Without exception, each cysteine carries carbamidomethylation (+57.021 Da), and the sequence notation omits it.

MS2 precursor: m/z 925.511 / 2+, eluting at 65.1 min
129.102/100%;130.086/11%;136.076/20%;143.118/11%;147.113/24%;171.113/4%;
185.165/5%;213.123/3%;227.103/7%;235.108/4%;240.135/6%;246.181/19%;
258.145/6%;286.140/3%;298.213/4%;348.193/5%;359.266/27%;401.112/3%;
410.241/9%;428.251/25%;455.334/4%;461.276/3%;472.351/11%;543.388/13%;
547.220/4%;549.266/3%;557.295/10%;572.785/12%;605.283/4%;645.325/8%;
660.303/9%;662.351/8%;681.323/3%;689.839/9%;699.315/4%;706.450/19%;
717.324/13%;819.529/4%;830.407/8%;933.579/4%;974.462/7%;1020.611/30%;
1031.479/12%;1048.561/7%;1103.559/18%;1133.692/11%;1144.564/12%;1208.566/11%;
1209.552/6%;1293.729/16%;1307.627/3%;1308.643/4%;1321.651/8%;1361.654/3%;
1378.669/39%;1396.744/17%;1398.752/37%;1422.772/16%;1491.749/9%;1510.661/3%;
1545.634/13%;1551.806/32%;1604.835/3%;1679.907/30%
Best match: GIKEECLSNIYAILVK
Chance of being right: 99%
PTMs: only the fixed ones | Monoisotopic mass: 1849.0019 Da | Backbone bonds with an ion: 14 of 15 | Neutral mass: 1849.007 Da | Residues whose order the peaks leave open: G1-I2
Peak annotations:
129.102/100% y1-H2O;130.086/11% y1-NH3;136.076/20% Imm-Y;143.118/11% a2;147.113/24% y1;171.113/4% b2;
185.165/5% ?;213.123/3% ?;227.103/7% ?;235.108/4% internal YA;240.135/6% internal KE-H2O;246.181/19% y2;
258.145/6% internal KE;286.140/3% ?;298.213/4% internal AIL;348.193/5% internal IYA;359.266/27% y3;401.112/3% ?;
410.241/9% b4-H2O;428.251/25% b4;455.334/4% ?;461.276/3% internal IYAI;472.351/11% y4;543.388/13% y5;
547.220/4% internal KEEC;549.266/3% ?;557.295/10% b5;572.785/12% b10²⁺;605.283/4% ?;645.325/8% ?;
660.303/9% ?;662.351/8% ?;681.323/3% b12-NH3²⁺;689.839/9% b12²⁺;699.315/4% b6-H2O;706.450/19% y6;
717.324/13% b6;819.529/4% y7;830.407/8% b7;933.579/4% y8;974.462/7% ?;1020.611/30% y9;
1031.479/12% b9;1048.561/7% ?;1103.559/18% ?;1133.692/11% y10;1144.564/12% b10;1208.566/11% ?;
1209.552/6% ?;1293.729/16% y11;1307.627/3% b11;1308.643/4% ?;1321.651/8% ?;1361.654/3% b12-NH3;
1378.669/39% b12;1396.744/17% ?;1398.752/37% ?;1422.772/16% y12;1491.749/9% b13;1510.661/3% ?;
1545.634/13% ?;1551.806/32% y13;1604.835/3% b14;1679.907/30% y14

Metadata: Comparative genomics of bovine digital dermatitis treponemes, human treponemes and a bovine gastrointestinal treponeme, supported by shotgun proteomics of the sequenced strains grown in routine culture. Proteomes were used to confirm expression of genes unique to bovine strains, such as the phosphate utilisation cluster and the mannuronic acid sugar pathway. Sample details: organism: Treponema phagedenis; material: cell pellet. Peptides were generated by digestion with trypsin. The instrument was Q Exactive.